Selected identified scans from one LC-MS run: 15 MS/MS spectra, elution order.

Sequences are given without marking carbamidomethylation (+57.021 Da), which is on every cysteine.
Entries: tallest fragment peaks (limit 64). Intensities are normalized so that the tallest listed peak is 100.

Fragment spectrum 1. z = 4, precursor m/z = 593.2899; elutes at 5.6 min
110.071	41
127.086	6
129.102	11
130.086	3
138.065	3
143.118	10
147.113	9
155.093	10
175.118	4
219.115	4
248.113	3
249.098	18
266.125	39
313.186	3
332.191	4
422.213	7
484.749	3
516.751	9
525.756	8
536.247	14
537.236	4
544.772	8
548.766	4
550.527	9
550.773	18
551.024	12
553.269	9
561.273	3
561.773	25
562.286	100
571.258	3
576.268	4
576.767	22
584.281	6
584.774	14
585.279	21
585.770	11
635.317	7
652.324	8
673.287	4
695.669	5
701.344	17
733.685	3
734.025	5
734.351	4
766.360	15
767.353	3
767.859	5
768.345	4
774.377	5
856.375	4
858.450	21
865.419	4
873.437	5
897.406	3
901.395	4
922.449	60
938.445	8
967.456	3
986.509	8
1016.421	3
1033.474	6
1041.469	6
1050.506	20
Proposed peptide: GGGPPANNNARPPSSVSSGPDHAAR (prob. 90%)
Bonds covered: 6 of 24; Source protein: Uncharacterized protein (F2P81_005579, A0A6A4T6Z9); Neutral mass: 2369.130 Da; Residues the ladder does not order: P5-A6, N7-P13, S14-V16, S17-A24
What each peak is: 110.071: imm H, 576.767: y12-H2O++, 701.344: y21+++, 585.770: y12++, 734.025: y22+++ M+1, 219.115: y4-NH3++, 175.118: y1+, 967.456: y19++, 897.406: y9+, 733.685: y22+++

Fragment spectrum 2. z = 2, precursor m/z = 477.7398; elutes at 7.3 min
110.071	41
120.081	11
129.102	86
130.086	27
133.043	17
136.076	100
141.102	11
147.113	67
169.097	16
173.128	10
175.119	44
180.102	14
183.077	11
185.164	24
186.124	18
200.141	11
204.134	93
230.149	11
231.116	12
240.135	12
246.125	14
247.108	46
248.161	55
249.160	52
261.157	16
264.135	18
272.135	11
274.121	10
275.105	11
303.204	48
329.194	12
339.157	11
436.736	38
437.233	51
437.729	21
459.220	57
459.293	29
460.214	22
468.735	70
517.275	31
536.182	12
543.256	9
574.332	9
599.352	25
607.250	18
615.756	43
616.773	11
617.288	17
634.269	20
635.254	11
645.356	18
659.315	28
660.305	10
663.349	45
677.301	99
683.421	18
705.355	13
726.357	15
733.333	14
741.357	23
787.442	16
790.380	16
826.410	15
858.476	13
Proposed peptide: QYGM[Oxidation]GVVGK (prob. 99%)
Bonds covered: 6 of 8; Neutral mass: 953.465 Da; Residues the ladder does not order: G3-M4, G5-V6
What each peak is: 136.076: imm Y, 204.134: y2+, 129.102: y1-H2O+, 468.735: parent-H2O++, 147.113: y1+, 303.204: y3+, 663.349: y7+, 459.293: y5+, 130.086: y1-NH3+, 599.352: y7-CH4SO+, 634.269: b6-H2O+, 186.124: y2-H2O+, 264.135: a2+, 826.410: y8+, 733.333: b7-H2O+, 536.182: b5-NH3+, 230.149: y5++, 635.254: b6-NH3+, 275.105: b2-NH3+, 274.121: b2-H2O+

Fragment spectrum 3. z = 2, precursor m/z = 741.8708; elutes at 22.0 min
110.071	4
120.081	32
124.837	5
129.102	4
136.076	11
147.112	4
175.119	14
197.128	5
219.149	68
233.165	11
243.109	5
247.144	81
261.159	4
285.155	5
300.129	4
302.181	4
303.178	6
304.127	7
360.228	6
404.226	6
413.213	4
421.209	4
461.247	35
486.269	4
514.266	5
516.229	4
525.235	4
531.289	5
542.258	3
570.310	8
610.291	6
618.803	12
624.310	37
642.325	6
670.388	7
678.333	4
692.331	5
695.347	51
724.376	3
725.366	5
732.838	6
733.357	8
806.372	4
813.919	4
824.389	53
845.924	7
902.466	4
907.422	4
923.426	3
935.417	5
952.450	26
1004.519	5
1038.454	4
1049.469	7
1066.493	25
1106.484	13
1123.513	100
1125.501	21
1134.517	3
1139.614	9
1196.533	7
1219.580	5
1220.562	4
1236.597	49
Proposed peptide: VFLGNQEAYGTQR (prob. 99%)
Bonds covered: 12 of 12; Neutral mass: 1481.727 Da; Residues the ladder does not order: none
What each peak is: 1123.513: y10+, 247.144: b2+, 219.149: a2+, 824.389: y7+, 695.347: y6+, 1236.597: y11+, 624.310: y5+, 461.247: y4+, 120.081: imm F, 952.450: y8+, 1066.493: y9+, 175.119: y1+, 1106.484: y10-NH3+, 618.803: y11++, 136.076: imm Y, 233.165: FL-CO internal, 733.357: parent-NH3++, 1049.469: y9-NH3+, 404.226: y3+, 303.178: y2+, 610.291: y11-NH3++, 642.325: b6-NH3+, 360.228: b3+, 935.417: y8-NH3+, 1219.580: y11-NH3+, 514.266: b5-NH3+, 285.155: LGN internal, 243.109: NQ internal, 531.289: b5+, 692.331: y12++, 525.235: y9-NH3++, 806.372: y7-H2O+, 300.129: GNQ internal, 261.159: FL internal, 413.213: LGNQ internal

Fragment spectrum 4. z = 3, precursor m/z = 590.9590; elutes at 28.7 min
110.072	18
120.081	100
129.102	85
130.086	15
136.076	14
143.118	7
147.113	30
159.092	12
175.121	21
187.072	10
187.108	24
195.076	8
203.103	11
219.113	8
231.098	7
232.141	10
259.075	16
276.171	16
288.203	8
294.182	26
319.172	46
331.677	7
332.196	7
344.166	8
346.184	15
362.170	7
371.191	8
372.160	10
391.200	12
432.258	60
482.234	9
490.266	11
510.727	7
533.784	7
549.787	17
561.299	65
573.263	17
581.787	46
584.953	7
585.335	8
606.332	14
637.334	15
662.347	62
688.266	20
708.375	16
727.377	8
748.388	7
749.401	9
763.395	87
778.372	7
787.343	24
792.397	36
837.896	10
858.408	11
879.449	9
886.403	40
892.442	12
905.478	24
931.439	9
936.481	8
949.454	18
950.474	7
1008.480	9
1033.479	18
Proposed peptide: FKDVFANGETTELSGR (prob. 99%)
Bonds covered: 14 of 15; Neutral mass: 1769.855 Da; Residues the ladder does not order: F1-K2
What each peak is: 120.081: imm F, 763.395: y7+, 561.299: y5+, 662.347: y6+, 432.258: y4+, 319.172: y3+, 175.121: y1+, 949.454: y9+, 276.171: b2+, 708.375: b6+, 637.334: b5+, 892.442: y8+, 391.200: b3+, 490.266: b4+, 203.103: TT internal, 232.141: y2+, 187.072: GE internal, 1008.480: b9+, 219.113: FA internal, 584.953: parent-H2O+++, 362.170: DVF internal, 231.098: ET internal, 331.677: y6++

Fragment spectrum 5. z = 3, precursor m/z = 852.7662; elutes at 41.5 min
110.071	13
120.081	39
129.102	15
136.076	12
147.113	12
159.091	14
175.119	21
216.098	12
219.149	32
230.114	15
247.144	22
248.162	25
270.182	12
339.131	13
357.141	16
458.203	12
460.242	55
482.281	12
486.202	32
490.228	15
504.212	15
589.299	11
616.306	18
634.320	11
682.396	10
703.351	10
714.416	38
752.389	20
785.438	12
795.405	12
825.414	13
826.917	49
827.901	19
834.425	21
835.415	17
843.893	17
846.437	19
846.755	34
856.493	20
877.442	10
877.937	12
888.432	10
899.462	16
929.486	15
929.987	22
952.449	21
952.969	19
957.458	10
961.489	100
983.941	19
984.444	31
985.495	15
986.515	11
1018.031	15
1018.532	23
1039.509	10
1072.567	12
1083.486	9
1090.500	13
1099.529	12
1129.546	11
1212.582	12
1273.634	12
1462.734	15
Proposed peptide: VVAMSGSAGPAGGGLASNSEAAPIETVR (prob. 90%) or QTGSFLPATPGLGM[Oxidation]HVEIKDPDTK with an M+1 precursor (prob. 5%)
Bonds covered: 11 of 27; Neutral mass: 2555.277 Da; Residues the ladder does not order: V1-A3, M4-A8, G9-G12, S17-N18, S19-E20, P23-V27
What each peak is, taking the likeliest candidate: 714.416: y6+, 846.755: parent-H2O+++, 175.119: y1+, 856.493: y8+, 985.495: b12+, 785.438: y7+, 1099.529: b14+, 270.182: b3+, 1212.582: b15+, 1072.567: y10+, 1273.634: y12+, 703.351: b8+

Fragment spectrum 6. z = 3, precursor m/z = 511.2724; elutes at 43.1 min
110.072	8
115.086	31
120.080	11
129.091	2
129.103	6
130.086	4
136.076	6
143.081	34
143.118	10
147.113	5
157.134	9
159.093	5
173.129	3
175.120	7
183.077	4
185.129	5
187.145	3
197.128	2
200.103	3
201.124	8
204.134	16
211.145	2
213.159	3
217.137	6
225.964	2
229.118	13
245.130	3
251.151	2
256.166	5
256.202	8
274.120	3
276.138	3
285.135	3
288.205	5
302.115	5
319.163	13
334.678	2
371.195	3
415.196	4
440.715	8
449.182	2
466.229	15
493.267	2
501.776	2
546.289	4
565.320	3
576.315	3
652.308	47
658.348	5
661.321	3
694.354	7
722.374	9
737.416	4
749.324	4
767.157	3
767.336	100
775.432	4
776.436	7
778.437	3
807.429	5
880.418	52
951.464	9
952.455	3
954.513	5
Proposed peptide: AQQLHFIENYLR (prob. 90%)
Bonds covered: 8 of 11; Neutral mass: 1530.795 Da; Residues the ladder does not order: A1-Q2, Q3-L4, N9-Y10
What each peak is: 120.080: imm F, 722.374: y11-NH3++, 110.072: imm H, 175.120: y1+, 694.354: y5+, 136.076: imm Y, 954.513: y7+, 658.348: y10-NH3++, 288.205: y2+, 807.429: y6+, 183.077: b2-NH3+, 546.289: y8++, 200.103: b2+, 565.320: y4+
Another precursor seems to contribute: AAIDWFDGK (2+), giving 143.081: b2+, 147.113: y1+, 204.134: y2+, 256.166: b3+, 319.163: y3+, 371.195: b4+, 466.229: y4+, 652.308: y5+, 767.336: y6+, 951.464: y8+

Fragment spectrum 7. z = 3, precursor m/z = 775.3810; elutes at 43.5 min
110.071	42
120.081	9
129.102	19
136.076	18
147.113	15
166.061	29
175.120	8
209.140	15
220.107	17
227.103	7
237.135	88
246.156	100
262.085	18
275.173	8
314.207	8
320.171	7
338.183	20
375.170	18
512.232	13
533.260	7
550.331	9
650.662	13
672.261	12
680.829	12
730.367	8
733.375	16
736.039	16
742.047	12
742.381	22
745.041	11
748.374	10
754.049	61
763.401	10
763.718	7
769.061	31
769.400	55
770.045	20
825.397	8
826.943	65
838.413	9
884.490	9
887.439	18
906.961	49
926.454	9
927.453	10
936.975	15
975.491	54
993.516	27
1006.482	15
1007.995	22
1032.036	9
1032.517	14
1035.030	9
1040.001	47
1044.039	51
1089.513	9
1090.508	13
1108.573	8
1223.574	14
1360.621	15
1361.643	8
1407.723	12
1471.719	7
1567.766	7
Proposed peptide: M[Oxidation]NIHCPIECLRPELLADAR (prob. 90%)
Bonds covered: 7 of 18; Neutral mass: 2323.121 Da; Residues the ladder does not order: M1-N2, P6-R11, P12-D17
What each peak is: 246.156: y2+, 826.943: y14++, 754.049: parent-CH4SO+++, 769.400: y13-H2O++, 975.491: y16++, 906.961: y15++, 1040.001: b17++, 110.071: imm H, 262.085: b2+, 375.170: b3+, 512.232: b4+, 650.662: y16+++, 672.261: b5+, 884.490: y8+, 1032.036: y17++, 175.120: y1+

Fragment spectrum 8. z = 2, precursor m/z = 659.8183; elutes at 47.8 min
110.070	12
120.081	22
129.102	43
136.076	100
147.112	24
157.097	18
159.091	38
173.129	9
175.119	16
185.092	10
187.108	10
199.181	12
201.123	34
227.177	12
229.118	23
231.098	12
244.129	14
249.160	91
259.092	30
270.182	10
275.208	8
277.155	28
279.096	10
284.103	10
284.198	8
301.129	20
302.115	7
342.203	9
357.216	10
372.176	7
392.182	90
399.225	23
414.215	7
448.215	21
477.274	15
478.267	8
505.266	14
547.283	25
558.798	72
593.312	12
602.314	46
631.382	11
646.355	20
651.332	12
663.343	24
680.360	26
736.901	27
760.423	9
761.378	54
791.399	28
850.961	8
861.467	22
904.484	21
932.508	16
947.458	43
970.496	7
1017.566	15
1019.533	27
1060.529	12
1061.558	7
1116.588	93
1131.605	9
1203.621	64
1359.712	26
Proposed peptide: EELWDVVGTDR (prob. 99%)
Bonds covered: 7 of 10; Neutral mass: 1317.622 Da; Residues the ladder does not order: G8-D10
What each peak is: 761.378: y7+, 947.458: y8+, 159.091: imm W, 259.092: b2+, 547.283: y5+, 448.215: y4+, 646.355: y6+, 175.119: y1+, 231.098: a2+, 372.176: b3+

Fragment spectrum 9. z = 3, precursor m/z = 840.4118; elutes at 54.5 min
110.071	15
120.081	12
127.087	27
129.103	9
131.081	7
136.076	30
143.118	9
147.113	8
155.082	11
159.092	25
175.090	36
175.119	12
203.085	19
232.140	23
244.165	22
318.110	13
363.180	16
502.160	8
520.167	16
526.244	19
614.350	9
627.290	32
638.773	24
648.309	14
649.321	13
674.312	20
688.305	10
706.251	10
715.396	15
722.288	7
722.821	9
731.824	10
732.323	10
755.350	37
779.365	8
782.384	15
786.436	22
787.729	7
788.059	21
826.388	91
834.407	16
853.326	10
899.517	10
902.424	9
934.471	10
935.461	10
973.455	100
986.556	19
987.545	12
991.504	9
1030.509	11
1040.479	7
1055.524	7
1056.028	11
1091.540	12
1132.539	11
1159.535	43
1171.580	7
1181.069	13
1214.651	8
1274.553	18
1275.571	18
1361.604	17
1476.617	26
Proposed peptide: GTPGFSSGQHYWEVSLATAAVEPK (prob. 90%)
Bonds covered: 11 of 23; Neutral mass: 2518.214 Da; Residues the ladder does not order: G1-T2, G4-F5, S6-W12, E13-V14, A19-E22
What each peak is: 136.076: imm Y, 159.092: imm W, 244.165: y2+, 786.436: y8+, 986.556: y10+, 834.407: parent-H2O+++, 715.396: y7+, 110.071: imm H, 1181.069: y22++, 120.081: imm F, 1132.539: y21++, 1030.509: y19++, 899.517: y9+, 934.471: y17-H2O++, 614.350: y6+, 129.103: y1-H2O+, 147.113: y1+, 1214.651: y12+, 131.081: a2+
Another precursor seems to contribute: AMDSDWFAQTYMGR (2+), giving 175.119: y1+, 203.085: b2+, 232.140: y2+, 318.110: b3+, 363.180: y3+, 520.167: b5+, 526.244: y4+, 627.290: y5+, 706.251: b6+, 755.350: y6+, 826.388: y7+, 973.455: y8+, 1159.535: y9+, 1274.553: y10+, 1476.617: y12+

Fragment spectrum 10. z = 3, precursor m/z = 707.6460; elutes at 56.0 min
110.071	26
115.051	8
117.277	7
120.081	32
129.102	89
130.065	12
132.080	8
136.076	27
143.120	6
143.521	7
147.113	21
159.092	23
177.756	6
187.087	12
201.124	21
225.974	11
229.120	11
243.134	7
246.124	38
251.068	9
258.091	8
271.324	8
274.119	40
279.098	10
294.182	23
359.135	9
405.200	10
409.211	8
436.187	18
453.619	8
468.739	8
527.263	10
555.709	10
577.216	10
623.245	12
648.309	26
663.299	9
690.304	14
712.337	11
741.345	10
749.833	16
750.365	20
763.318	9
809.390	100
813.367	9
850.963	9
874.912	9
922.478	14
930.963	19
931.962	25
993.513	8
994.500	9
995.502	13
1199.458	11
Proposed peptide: SWYDAPCTM[Oxidation]ALPYICEK (prob. 99%)
Bonds covered: 8 of 16; Neutral mass: 2119.916 Da; Residues the ladder does not order: S1-W2, Y3-A5, P6-M9, Y13-I14, C15-E16
What each peak is: 809.390: y6+, 129.102: y1-H2O+, 274.119: b2+, 246.124: a2+, 136.076: imm Y, 159.092: imm W, 147.113: y1+, 436.187: y3+, 749.833: y12++, 922.478: y7+, 623.245: b5+, 712.337: y5+, 1199.458: b10+, 405.200: y6++, 577.216: PCTM[Oxidation]A internal, 993.513: y8+

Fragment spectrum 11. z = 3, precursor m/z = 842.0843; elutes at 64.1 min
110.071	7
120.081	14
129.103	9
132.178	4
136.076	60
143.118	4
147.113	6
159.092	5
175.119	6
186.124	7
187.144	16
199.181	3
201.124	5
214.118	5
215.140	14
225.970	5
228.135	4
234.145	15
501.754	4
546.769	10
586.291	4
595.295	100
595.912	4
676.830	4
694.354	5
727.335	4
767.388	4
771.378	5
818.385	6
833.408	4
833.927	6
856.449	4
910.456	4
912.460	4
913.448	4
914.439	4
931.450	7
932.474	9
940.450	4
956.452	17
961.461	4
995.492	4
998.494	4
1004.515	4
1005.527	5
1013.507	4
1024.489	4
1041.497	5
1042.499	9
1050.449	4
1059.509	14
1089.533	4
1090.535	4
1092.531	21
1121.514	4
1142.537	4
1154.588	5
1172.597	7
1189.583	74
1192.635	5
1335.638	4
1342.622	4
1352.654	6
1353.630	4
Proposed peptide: TLMSAEANLAGLYPPSGQQVFDSK (prob. 90%)
Bonds covered: 10 of 23; Neutral mass: 2523.231 Da; Residues the ladder does not order: T1-L2, M3-N8, A10-G11, S16-D22
What each peak is: 595.295: y11++, 1189.583: y11+, 136.076: imm Y, 1092.531: y10+, 187.144: a2+, 234.145: y2+, 1059.509: b11+, 120.081: imm F, 215.140: b2+, 546.769: y10++, 1042.499: b11-NH3+, 129.103: y1-H2O+, 1172.597: b12+, 931.450: b9+, 1352.654: y12+, 147.113: y1+, 818.385: b8+, 1041.497: b11-H2O+, 1154.588: b12-H2O+, 833.408: y7-H2O+, 913.448: b9-H2O+, 995.492: y9+, 1335.638: b13+, 914.439: b9-NH3+, 676.830: y12++, 228.135: NL internal, 586.291: y11-H2O++

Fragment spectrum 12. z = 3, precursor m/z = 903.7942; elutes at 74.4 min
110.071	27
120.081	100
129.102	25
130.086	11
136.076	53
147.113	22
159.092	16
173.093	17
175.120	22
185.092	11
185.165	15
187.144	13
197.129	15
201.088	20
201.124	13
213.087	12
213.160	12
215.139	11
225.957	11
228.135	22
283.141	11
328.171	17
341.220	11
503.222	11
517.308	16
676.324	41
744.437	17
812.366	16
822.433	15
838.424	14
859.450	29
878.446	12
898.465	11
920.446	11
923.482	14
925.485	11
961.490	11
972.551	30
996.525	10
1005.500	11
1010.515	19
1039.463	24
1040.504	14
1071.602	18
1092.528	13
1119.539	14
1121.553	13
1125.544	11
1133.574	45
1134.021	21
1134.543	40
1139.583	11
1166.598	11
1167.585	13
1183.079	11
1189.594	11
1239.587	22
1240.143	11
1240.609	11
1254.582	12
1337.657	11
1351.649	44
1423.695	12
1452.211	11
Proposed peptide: LNLYMEGDVTPYNQVLDQVTLQR (prob. 90%)
Bonds covered: 8 of 22; Neutral mass: 2708.361 Da; Residues the ladder does not order: L1-N2, Y4-Q14, Q18-V19, T20-Q22
What each peak is: 136.076: imm Y, 972.551: y8+, 859.450: y7+, 175.120: y1+, 228.135: b2+, 1071.602: y9+, 744.437: y6+, 517.308: y4+, 341.220: b3+
Another precursor seems to contribute: AEADFDKYVAEQDASVVGFFAPDESTSQAEFLK (4+), giving 147.113: y1+, 201.088: b2+, 822.433: y7+, 923.482: y8+, 1010.515: y9+, 1254.582: y11+

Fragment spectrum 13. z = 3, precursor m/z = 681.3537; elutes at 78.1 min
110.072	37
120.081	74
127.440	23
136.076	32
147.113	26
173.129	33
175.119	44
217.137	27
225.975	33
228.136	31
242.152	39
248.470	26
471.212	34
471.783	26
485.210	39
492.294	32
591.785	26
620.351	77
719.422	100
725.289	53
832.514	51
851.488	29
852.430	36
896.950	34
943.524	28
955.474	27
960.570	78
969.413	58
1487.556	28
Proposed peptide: GSHEGQEPFIQLVQAFVR (prob. 90%)
Bonds covered: 8 of 17; Neutral mass: 2041.039 Da; Residues the ladder does not order: G1-E7, P8-F9, A15-V17
What each peak is: 719.422: y6+, 960.570: y8+, 620.351: y5+, 120.081: imm F, 969.413: b9+, 725.289: b7+, 832.514: y7+, 175.119: y1+, 242.152: IQ internal, 485.210: b9++, 110.072: imm H, 492.294: y4+, 228.136: VQ internal

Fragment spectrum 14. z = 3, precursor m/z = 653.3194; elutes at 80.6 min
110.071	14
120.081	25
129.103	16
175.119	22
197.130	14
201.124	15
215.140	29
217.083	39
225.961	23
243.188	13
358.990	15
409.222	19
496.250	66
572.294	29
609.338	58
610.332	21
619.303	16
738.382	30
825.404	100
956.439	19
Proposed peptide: ELDTLITDTMSELSAYR (prob. 99%)
Bonds covered: 8 of 16; Neutral mass: 1956.936 Da; Residues the ladder does not order: E1-L5, I6-T9, A15-Y16
What each peak is: 825.404: y7+, 496.250: y4+, 609.338: y5+, 217.083: DT internal, 738.382: y6+, 215.140: a2+, 572.294: b5+, 175.119: y1+, 956.439: y8+, 409.222: y3+, 201.124: LS internal

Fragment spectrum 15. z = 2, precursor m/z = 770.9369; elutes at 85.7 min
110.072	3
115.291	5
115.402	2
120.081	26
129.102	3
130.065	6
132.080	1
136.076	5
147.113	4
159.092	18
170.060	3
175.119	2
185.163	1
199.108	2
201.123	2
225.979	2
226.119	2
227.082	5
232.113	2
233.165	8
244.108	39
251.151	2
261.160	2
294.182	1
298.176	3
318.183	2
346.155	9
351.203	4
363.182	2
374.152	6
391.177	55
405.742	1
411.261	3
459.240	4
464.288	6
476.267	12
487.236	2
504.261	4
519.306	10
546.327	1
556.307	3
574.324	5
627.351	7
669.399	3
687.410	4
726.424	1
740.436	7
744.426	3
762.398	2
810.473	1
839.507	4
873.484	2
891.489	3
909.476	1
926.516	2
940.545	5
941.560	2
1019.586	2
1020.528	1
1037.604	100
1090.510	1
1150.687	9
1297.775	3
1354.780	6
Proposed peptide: WGFIPTVLYLGFK (prob. 90%)
Bonds covered: 12 of 12; Source protein: Mitochondrial import receptor subunit TOM7 homolog (TOMM7, A0A8D3BK91); Neutral mass: 1539.859 Da; Residues the ladder does not order: none
What each peak is: 1037.604: y9+, 391.177: b3+, 244.108: b2+, 120.081: imm F, 159.092: imm W, 476.267: a4+, 519.306: y9++, 1150.687: y10+, 233.165: FI-CO internal, 627.351: y5+, 740.436: y6+, 1354.780: y12+, 464.288: y4+, 574.324: PTVLY internal, 940.545: y8+, 136.076: imm Y, 351.203: y3+, 839.507: y7+, 687.410: PTVLYL internal, 504.261: b4+, 147.113: y1+, 129.102: y1-H2O+, 411.261: IPTV internal, 298.176: PTV internal, 199.108: PT internal, 1019.586: y9-H2O+, 363.182: a3+, 201.123: TV internal, 261.160: FI internal, 318.183: GFI internal, 294.182: y2+

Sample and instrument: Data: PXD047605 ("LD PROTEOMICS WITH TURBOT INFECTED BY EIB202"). Material from Scophthalmus maximus was analysed. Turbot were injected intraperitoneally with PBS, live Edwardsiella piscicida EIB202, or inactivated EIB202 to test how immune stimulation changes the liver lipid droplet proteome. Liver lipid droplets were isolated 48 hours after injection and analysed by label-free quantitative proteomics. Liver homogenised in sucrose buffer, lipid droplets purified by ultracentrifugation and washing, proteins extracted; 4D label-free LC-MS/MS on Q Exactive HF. Recorded for this sample: material: liver lipid droplets; time: 48 hours post-injection; treatment: PBS injection (control). The sample was digested using trypsin. The measurements used Q Exactive HF as the mass spectrometer and HCD for fragmentation.